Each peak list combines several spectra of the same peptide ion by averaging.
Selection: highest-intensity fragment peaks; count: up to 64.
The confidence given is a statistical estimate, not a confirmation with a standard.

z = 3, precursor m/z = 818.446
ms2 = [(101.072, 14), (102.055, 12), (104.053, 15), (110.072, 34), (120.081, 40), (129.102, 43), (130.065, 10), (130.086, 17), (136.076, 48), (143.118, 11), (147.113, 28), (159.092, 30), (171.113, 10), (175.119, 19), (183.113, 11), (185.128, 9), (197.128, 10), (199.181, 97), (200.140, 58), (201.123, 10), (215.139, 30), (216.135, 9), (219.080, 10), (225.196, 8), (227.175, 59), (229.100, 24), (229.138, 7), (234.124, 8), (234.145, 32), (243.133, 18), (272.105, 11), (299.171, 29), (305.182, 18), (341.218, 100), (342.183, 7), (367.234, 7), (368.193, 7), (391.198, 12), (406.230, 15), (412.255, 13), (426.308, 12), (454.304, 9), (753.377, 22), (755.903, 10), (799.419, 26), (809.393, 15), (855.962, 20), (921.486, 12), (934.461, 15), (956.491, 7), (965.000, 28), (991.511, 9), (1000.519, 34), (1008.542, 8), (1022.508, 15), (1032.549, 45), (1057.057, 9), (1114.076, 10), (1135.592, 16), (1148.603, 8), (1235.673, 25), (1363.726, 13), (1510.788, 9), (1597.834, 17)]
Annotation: 101.072: imm. Q | 104.053: imm. M | 120.081: imm. F | 129.102: y1-18 | 130.086: y1-17 | 136.076: imm. Y | 143.118: int. GI-28 | 147.113: y1 | 171.113: int. GI | 183.113: int. LS-18 | 185.128: int. IA | 197.128: int. VP | 199.181: a2 | 201.123: int. LS | 216.135: y2-18 | 219.080: int. SM | 227.175: b2 | 234.145: y2 | 299.171: int. NIA | 305.182: y3 | 341.218: b3 | 406.230: y4 | 412.255: int. INIA | 426.308: a4 | 454.304: b4 | 753.377: y7 | 755.903: y14^2 | 799.419: y15^2 | 855.962: y16^2 | 921.486: y17^2 | 956.491: y18-17^2 | 965.000: y18^2 | 1000.519: y19^2 | 1008.542: y9 | 1057.057: y20^2 | 1114.076: y21^2 | 1235.673: y12 | 1363.726: y13 | 1510.788: y14 | 1597.834: y15
Call: IINIASMLSFQGGIRVPSYTASK, almost certain, 99%
Mods: none
Formula: C110H181N29O32S
Order taken from the database: G12-I14, R15-V16, P17-Y19

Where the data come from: Taxon: Escherichia coli. MS2 fragmentation method: HCD.